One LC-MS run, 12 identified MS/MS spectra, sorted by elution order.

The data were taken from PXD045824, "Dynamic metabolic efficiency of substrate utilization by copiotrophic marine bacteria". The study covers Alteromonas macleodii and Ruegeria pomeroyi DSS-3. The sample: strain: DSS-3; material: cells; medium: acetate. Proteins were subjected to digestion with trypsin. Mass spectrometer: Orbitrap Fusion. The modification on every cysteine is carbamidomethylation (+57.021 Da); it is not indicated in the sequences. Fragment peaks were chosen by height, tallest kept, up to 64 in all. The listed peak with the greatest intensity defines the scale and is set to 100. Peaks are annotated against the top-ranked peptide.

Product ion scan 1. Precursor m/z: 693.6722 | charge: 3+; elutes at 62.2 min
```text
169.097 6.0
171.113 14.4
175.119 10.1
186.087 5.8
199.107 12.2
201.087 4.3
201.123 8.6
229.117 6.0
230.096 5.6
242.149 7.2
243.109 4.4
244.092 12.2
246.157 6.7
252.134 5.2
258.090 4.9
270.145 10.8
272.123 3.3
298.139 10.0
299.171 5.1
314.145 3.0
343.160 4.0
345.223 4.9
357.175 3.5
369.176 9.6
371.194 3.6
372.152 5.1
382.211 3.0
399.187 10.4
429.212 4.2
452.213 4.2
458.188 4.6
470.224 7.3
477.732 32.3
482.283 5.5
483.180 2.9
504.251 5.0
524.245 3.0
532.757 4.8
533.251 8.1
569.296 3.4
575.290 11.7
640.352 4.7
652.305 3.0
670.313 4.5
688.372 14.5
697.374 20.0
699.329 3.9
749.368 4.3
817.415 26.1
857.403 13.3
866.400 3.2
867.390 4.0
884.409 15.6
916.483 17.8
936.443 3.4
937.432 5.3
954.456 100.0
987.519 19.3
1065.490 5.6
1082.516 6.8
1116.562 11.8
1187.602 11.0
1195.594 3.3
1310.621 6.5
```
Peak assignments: 175.119 y1 | 246.157 y2 | 345.223 y3 | 482.283 y4 | 640.352 y6 | 697.374 y7 | 857.403 y8 | 954.456 y9 | 477.732 y9++ | 1082.516 y10 | 1195.594 y11 | 1310.621 y12 | 171.113 b2 | 299.171 b3 | 670.313 b7 | 884.409 b9 | 936.443 y9-H2O | 937.432 y9-NH3 | 1065.490 y10-NH3 | 532.757 y10-H2O++ | 533.251 y10-NH3++ | 524.245 b6-H2O | 652.305 b7-H2O | 866.400 b9-H2O | 867.390 b9-NH3 | 186.087 int GQ | 201.123 int DL-CO | 229.117 int DL | 230.096 int PC-CO | 242.149 int LQ | 243.109 int GQG | 244.092 int DQ | 258.090 int PC | 314.145 int GQGA | 343.160 int DQV | 357.175 int DLQ | 372.152 int QGAD | 458.188 int DQVD
Best candidate: IGQGADQVDLQPCGGTHVAR (0.99)
Formula: C85H139N29O30S
Bond coverage: 14 of 19
Probable second peptide in the scan: TPAEAVELANNTR [z=2] - 199.107 b2 | 270.145 b3 | 399.187 b4 | 470.224 b5 | 504.251 y4 | 569.296 b6 | 575.290 y5 | 688.372 y6 | 817.415 y7 | 916.483 y8 | 987.519 y9 | 1116.562 y10 | 1187.602 y11

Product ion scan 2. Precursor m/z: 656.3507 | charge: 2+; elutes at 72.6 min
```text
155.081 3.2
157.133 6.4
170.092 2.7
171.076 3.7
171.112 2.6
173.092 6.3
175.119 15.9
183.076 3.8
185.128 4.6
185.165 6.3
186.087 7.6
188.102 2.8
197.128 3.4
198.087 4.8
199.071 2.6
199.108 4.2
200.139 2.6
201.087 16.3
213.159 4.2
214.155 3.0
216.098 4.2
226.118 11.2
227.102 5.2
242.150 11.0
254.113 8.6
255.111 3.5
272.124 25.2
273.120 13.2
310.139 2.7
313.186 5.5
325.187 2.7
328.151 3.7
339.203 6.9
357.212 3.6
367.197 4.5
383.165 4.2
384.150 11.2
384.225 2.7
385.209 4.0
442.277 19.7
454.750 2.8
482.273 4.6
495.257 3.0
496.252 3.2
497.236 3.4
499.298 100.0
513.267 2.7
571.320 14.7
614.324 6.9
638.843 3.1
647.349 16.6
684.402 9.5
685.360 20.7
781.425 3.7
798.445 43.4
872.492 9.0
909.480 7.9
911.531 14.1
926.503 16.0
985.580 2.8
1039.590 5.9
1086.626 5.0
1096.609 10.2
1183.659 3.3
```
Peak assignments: 175.119 y1 | 442.277 y4 | 571.320 y5 | 684.402 y6 | 798.445 y7 | 911.531 y8 | 1039.590 y9 | 1096.609 y10 | 216.098 b2 | 273.120 b3 | 781.425 y7-NH3 | 198.087 b2-H2O | 199.071 b2-NH3 | 255.111 b3-H2O | 383.165 b4-H2O | 384.150 b4-NH3 | 496.252 b5-H2O | 497.236 b5-NH3 | 188.102 a2 | 647.349 precursor-H2O++
Best candidate: QSGQLNIEGPIR (0.99)
Formula: C55H94N18O19
Bond coverage: 8 of 11

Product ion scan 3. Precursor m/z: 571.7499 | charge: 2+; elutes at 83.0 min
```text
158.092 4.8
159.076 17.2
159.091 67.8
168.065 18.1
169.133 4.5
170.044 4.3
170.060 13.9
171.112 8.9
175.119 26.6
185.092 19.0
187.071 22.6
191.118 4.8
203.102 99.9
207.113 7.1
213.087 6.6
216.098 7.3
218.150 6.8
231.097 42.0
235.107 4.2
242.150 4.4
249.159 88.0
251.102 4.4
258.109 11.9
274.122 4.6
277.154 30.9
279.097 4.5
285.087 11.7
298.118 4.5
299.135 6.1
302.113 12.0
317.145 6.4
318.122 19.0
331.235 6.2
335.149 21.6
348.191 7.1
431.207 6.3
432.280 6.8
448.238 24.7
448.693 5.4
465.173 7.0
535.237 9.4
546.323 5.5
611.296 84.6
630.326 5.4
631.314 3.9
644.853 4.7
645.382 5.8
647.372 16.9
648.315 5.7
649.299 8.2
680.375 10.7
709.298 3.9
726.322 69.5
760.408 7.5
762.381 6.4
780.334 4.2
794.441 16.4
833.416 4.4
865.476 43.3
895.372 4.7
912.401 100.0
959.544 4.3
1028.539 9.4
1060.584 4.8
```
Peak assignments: 175.119 y1 | 335.149 y2 | 611.296 y4 | 726.322 y5 | 912.401 y6 | 231.097 b2 | 158.092 y1-NH3 | 318.122 y2-NH3 | 431.207 y3-NH3 | 709.298 y5-NH3 | 895.372 y6-NH3 | 213.087 b2-H2O | 203.102 a2 | 251.102 int DY-CO | 274.122 int LC | 279.097 int DY | 302.113 int WD | 465.173 int WDY | 159.091 Imm-W
Best candidate: TEWDYLCR (0.99)
Formula: C50H71N13O16S
Bond coverage: 5 of 7
Probable second peptide in the scan: LYAFTNTLAK [z=2] - 218.150 y2 | 277.154 b2 | 331.235 y3 | 348.191 b3 | 432.280 y4 | 546.323 y5 | 647.372 y6 | 794.441 y7 | 865.476 y8 | 1028.539 y9

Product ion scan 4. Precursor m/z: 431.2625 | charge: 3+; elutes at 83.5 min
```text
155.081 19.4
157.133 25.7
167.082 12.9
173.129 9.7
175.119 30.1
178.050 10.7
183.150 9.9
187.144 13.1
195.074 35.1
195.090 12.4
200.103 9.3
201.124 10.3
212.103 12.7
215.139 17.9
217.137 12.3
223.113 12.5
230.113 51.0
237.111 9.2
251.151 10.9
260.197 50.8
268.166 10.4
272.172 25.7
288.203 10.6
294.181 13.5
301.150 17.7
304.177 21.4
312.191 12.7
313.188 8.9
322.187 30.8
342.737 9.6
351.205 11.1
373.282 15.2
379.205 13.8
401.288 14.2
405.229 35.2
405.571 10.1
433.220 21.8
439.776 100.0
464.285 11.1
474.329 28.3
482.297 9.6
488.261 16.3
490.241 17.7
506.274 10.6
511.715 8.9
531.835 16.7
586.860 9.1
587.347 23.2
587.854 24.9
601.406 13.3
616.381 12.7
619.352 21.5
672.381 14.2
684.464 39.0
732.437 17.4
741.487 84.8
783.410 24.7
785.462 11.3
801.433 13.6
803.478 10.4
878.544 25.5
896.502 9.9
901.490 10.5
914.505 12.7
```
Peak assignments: 260.197 y2 | 373.282 y3 | 187.144 y3++ | 474.329 y4 | 684.464 y6 | 342.737 y6++ | 741.487 y7 | 878.544 y8 | 439.776 y8++ | 531.835 y10++ | 230.113 b2 | 301.150 b3 | 586.860 y11-H2O++ | 587.347 y11-NH3++ | 212.103 b2-H2O | 901.490 b9-H2O | 155.081 int GP | 200.103 int QA | 215.139 int LT | 251.151 int IH | 268.166 int GPL | 294.181 int PLT-H2O | 312.191 int PLT | 313.188 int QAI | 322.187 int AIH
Best candidate: TQAIHGPLTLLK (0.99)
Formula: C59H102N16O16
Bond coverage: 8 of 11

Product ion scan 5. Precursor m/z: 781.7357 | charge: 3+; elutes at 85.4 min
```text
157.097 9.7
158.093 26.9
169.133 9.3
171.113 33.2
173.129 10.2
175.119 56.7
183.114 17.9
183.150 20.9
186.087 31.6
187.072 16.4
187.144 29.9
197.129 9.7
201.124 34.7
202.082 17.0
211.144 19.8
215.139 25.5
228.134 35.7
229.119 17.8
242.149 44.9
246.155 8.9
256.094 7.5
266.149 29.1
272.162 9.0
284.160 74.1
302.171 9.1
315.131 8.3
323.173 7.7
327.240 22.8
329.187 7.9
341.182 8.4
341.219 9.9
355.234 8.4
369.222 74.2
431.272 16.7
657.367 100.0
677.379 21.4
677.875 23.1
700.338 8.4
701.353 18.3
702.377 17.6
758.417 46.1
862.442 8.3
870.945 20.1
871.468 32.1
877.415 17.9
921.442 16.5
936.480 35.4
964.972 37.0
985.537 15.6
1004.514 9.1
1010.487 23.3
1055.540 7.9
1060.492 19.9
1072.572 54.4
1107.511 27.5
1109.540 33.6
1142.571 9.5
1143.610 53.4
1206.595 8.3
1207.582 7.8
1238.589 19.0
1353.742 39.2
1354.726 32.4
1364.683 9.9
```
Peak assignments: 175.119 y1 | 246.155 y2 | 431.272 y4 | 657.367 y6 | 329.187 y6++ | 758.417 y7 | 985.537 y9 | 1072.572 y10 | 1143.610 y11 | 1353.742 y13 | 677.379 y13++ | 870.945 y17++ | 964.972 y19++ | 201.124 b2 | 302.171 b3 | 158.093 y1-NH3 | 1055.540 y10-NH3 | 862.442 y17-NH3++ | 183.114 b2-H2O | 284.160 b3-H2O | 173.129 a2 | 171.113 int LG | 183.150 int PI-CO | 187.072 int GE | 187.144 int TL-CO | 197.129 int TL-H2O | 202.082 int NS | 211.144 int PI | 215.139 int TL | 228.134 int NL | 272.162 int TLG | 677.875 y13++ M+1
Best candidate: ISTLGMGENSPIASNLTPEGKAR (0.99)
Formula: C98H167N29O35S
Bond coverage: 13 of 22

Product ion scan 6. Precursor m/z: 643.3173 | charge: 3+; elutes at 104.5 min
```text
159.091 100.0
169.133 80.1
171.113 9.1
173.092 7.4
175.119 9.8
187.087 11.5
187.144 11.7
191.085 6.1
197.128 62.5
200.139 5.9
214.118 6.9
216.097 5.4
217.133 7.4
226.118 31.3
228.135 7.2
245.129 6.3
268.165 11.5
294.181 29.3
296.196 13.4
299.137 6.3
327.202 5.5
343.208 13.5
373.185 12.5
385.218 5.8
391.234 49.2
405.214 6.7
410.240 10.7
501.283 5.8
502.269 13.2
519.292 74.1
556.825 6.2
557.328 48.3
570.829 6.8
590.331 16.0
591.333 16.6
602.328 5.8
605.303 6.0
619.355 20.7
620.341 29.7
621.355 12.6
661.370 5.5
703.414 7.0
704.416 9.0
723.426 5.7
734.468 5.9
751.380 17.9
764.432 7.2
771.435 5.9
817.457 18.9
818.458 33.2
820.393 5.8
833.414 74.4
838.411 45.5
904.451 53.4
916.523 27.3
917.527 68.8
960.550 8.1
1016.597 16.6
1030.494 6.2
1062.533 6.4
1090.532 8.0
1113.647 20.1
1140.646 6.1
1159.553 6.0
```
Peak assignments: 294.181 y2 | 519.292 y4 | 620.341 y5 | 751.380 y6 | 838.411 y7 | 385.218 b3 | 661.370 b5 | 833.414 b7 | 904.451 b8 | 1090.532 b9 | 405.214 y3-NH3 | 501.283 y4-H2O | 502.269 y4-NH3 | 602.328 y5-H2O | 1159.553 b10-H2O | 1062.533 a9 | 373.185 int PQF | 159.091 Imm-W
Best candidate: LDRYLGDAWSMTPQFK (0.99)
Formula: C88H130N22O25S
Bond coverage: 9 of 15
Probable second peptide in the scan: GLPVVNIAQPFK [z=2] - 171.113 b2 | 268.165 b3 | 391.234 y3 | 590.331 y5 | 703.414 y6 | 817.457 y7 | 916.523 y8

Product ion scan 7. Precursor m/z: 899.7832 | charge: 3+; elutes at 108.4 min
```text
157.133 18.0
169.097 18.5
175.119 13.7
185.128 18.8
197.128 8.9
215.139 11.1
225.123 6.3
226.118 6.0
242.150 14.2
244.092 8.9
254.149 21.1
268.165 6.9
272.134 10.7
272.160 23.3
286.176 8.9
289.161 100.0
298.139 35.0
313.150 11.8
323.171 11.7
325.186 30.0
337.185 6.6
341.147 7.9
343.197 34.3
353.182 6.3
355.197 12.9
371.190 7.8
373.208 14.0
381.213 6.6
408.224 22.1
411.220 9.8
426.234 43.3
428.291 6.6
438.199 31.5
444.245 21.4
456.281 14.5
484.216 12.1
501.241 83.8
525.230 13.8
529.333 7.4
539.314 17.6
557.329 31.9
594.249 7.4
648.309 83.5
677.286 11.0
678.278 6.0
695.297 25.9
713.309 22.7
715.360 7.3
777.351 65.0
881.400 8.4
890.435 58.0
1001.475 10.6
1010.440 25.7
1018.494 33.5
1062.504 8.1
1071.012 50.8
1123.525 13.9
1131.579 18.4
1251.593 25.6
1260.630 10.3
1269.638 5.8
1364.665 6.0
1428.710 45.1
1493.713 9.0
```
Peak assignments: 175.119 y1 | 289.161 y2 | 501.241 y4 | 648.309 y5 | 777.351 y6 | 890.435 y7 | 1018.494 y8 | 1131.579 y9 | 1260.630 y10 | 1428.710 y12 | 1071.012 y19++ | 185.128 b2 | 272.160 b3 | 343.197 b4 | 456.281 b5 | 557.329 b6 | 1269.638 b13 | 272.134 y2-NH3 | 484.216 y4-NH3 | 1001.475 y8-NH3 | 1062.504 y19-NH3++ | 254.149 b3-H2O | 325.186 b4-H2O | 539.314 b6-H2O | 157.133 a2 | 529.333 a6 | 169.097 int PA | 197.128 int LT-H2O | 215.139 int LT | 226.118 int PQ | 242.150 int LQ | 244.092 int QD | 268.165 int ALT-H2O | 286.176 int ALT | 298.139 int PAE | 323.171 int PPQ | 341.147 int PQD | 353.182 int ELQ-H2O | 371.190 int ELQ | 373.208 int SALT | 411.220 int PAEL | 438.199 int PPQD | 525.230 int PPQDS
Best candidate: AISALTPPQDSSTPAELQLEFPDNR (0.99)
Formula: C117H185N31O42
Bond coverage: 15 of 24

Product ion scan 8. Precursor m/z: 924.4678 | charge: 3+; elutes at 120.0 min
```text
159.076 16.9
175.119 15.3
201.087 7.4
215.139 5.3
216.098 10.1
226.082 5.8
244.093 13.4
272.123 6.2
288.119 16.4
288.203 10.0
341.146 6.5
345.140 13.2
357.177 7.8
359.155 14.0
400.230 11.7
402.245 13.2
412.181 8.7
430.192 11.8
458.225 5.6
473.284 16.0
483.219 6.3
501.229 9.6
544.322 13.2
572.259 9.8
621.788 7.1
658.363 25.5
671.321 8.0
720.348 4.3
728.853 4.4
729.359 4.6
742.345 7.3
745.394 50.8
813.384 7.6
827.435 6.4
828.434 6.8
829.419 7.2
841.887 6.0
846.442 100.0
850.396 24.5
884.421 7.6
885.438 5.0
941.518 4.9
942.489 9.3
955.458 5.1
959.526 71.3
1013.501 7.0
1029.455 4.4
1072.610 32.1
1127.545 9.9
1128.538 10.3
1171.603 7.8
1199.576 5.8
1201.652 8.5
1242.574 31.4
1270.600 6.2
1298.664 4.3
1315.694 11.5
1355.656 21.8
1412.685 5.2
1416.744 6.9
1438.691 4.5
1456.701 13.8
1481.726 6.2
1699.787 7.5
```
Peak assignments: 175.119 y1 | 288.203 y2 | 402.245 y3 | 473.284 y4 | 544.322 y5 | 658.363 y6 | 745.394 y7 | 846.442 y8 | 959.526 y9 | 1072.610 y10 | 1201.652 y11 | 1315.694 y12 | 1416.744 y13 | 1171.603 y22++ | 159.076 b2 | 288.119 b3 | 359.155 b4 | 430.192 b5 | 501.229 b6 | 827.435 b9 | 1013.501 b11 | 1127.545 b12 | 1242.574 b13 | 621.788 b13++ | 1355.656 b14 | 1456.701 b15 | 728.853 b15++ | 1699.787 b17 | 850.396 b17++ | 828.434 y8-H2O | 829.419 y8-NH3 | 941.518 y9-H2O | 1298.664 y12-NH3 | 341.146 b4-H2O | 412.181 b5-H2O | 483.219 b6-H2O | 1438.691 b15-H2O | 720.348 b15-NH3++ | 841.887 b17-NH3++ | 201.087 int AE | 215.139 int LT | 216.098 int TN | 226.082 int NE-H2O | 244.093 int NE | 272.123 int AEA | 345.140 int TNE | 357.177 int NEL | 458.225 int LTNE | 729.359 b15++ M+1 | 1128.538 b12 M+1
Best candidate: SAEAAAAVRDANDLTNELLTSNAANLR (0.99)
Formula: C113H191N37O44
Bond coverage: 22 of 26

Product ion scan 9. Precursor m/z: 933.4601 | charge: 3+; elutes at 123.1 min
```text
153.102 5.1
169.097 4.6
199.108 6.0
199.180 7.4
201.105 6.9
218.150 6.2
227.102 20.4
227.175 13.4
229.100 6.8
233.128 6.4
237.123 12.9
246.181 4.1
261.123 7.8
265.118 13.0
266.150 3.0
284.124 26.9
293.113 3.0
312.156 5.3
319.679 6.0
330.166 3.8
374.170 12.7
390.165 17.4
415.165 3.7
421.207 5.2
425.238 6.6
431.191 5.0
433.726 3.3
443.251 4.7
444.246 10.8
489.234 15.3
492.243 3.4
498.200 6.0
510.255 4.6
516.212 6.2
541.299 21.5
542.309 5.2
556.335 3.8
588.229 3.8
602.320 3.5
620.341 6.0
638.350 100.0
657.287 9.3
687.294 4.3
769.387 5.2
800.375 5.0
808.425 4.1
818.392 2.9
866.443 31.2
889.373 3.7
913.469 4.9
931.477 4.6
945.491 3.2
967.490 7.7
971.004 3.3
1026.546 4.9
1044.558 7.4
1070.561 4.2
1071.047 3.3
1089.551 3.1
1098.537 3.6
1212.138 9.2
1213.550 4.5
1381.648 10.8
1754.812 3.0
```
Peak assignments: 218.150 y2 | 444.246 y4 | 541.299 y5 | 638.350 y6 | 319.679 y6++ | 769.387 y7 | 866.443 y8 | 433.726 y8++ | 967.490 y9 | 1098.537 y10 | 1213.550 y11 | 1381.648 y13 | 1754.812 y16 | 227.175 b2 | 556.335 b5 | 945.491 b8 | 1044.558 b9 | 330.166 y3-NH3 | 620.341 y6-H2O | 1026.546 b9-H2O | 199.180 a2 | 169.097 int PA | 199.108 int TP | 201.105 int PM-CO | 227.102 int EP | 229.100 int PM | 233.128 int PY-CO | 261.123 int PY | 265.118 int YE-CO | 284.124 int PAD | 293.113 int YE | 374.170 int PEF | 390.165 int EPY | 415.165 int PADM | 421.207 int PPPE | 431.191 int FPAD | 443.251 int LLSE | 489.234 int PYEV | 492.243 int PPPEA | 516.212 int PADMT | 657.287 int PEFPAD
Best candidate: ILLSEPYEVPEFPADMTPMPPPEAK (0.99)
Formula: C129H196N26O39S2
Bond coverage: 14 of 24

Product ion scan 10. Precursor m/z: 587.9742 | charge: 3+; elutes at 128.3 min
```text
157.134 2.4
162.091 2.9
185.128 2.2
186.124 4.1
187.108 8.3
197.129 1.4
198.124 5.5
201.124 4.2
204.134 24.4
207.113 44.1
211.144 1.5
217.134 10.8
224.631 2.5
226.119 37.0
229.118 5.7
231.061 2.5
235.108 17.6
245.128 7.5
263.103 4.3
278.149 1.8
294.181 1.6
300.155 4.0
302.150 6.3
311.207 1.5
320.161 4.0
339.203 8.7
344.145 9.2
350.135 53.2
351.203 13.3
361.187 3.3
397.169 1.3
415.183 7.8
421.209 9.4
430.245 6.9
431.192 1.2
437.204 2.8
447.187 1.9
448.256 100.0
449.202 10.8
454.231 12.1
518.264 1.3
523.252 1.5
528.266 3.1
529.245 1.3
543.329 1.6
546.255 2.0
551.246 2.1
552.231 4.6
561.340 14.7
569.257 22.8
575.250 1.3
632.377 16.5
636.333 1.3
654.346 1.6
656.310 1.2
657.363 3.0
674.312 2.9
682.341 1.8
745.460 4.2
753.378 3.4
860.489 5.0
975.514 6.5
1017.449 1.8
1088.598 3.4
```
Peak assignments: 204.134 y2 | 351.203 y3 | 448.256 y4 | 224.631 y4++ | 561.340 y5 | 632.377 y6 | 745.460 y7 | 860.489 y8 | 975.514 y9 | 1088.598 y10 | 657.363 y12++ | 235.108 b2 | 350.135 b3 | 449.202 b4 | 546.255 b5 | 674.312 b6 | 1017.449 b9 | 186.124 y2-H2O | 187.108 y2-NH3 | 430.245 y4-H2O | 431.192 b4-H2O | 656.310 b6-H2O | 207.113 a2 | 421.209 a4 | 518.264 a5 | 157.134 int LA-CO | 185.128 int LA | 197.129 int VP | 198.124 int PQ-CO | 201.124 int ID-CO | 211.144 int IP | 217.134 int PF-CO | 226.119 int PQ | 229.118 int ID | 231.061 int DD | 245.128 int PF | 263.103 int FD | 300.155 int DLA | 302.150 int PFG | 339.203 int PQI | 344.145 int IDD | 415.183 int DDLA | 454.231 int PQID | 569.257 int PQIDD | 682.341 int PQIDDL
Best candidate: SFDVPQIDDLAIPFGK (0.99)
Formula: C82H124N18O25
Bond coverage: 13 of 15

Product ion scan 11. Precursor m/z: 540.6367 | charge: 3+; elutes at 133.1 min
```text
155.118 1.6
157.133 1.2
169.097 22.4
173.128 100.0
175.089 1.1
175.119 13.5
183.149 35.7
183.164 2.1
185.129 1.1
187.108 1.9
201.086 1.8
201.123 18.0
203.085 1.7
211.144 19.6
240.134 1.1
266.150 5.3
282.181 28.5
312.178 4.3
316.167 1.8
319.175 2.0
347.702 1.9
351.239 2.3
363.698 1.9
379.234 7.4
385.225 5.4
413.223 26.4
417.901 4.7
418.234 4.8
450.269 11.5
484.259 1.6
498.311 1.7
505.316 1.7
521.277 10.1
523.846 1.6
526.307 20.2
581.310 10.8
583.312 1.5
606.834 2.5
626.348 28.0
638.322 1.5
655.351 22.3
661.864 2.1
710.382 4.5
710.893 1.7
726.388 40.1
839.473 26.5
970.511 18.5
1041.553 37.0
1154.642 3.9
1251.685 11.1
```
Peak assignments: 175.119 y1 | 312.178 y2 | 413.223 y3 | 526.307 y4 | 655.351 y5 | 726.388 y6 | 363.698 y6++ | 839.473 y7 | 970.511 y8 | 1041.553 y9 | 521.277 y9++ | 1154.642 y10 | 1251.685 y11 | 626.348 y11++ | 661.864 y12++ | 710.382 y13++ | 201.123 b2 | 638.322 y5-NH3 | 319.175 y5-H2O++ | 173.128 a2 | 157.133 int IA-CO | 169.097 int PA | 175.089 int AM-CO | 183.149 int PI-CO | 185.129 int IA | 201.086 int AE | 203.085 int AM | 211.144 int PI | 266.150 int PAP | 282.181 int API | 316.167 int IAM | 379.234 int PAPI | 450.269 int PAPIA | 581.310 int PAPIAM
Best candidate: TVPAPIAMLAELTHR (0.99)
Formula: C72H122N20O20S
Bond coverage: 13 of 14

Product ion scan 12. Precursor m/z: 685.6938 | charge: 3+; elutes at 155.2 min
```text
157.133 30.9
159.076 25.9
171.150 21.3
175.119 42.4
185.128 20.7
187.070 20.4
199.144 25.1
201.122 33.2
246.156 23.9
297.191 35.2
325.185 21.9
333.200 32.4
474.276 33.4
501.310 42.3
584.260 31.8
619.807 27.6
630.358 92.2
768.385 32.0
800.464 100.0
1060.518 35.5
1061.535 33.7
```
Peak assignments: 175.119 y1 | 501.310 y4 | 630.358 y5 | 800.464 y7 | 325.185 b4 | 768.385 b9 | 297.191 a4 | 159.076 int SA | 171.150 int VV-CO | 199.144 int VV | 201.122 int VT
Best candidate: GPAVVTAGDISESAGIEVLNR (0.90)
Formula: C87H147N25O32
Bond coverage: 6 of 20